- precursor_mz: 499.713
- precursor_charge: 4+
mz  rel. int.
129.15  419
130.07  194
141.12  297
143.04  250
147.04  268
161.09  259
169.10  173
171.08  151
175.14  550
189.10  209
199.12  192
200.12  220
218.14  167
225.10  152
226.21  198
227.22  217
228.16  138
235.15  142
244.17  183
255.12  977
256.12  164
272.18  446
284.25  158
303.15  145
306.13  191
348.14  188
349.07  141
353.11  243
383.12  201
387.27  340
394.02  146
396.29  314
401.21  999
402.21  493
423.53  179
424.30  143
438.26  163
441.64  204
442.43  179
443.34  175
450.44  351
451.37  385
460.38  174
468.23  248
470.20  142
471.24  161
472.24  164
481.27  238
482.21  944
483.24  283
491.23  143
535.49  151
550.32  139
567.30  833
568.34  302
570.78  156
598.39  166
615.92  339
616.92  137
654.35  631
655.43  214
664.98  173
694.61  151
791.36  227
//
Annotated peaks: none made
Candidate: no reliable match
Neutral mass: 1994.823 Da

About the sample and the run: The sample material stems from Mus musculus. Run on Orbitrap Fusion Lumos. Fragment tolerance: 0.5 m/z.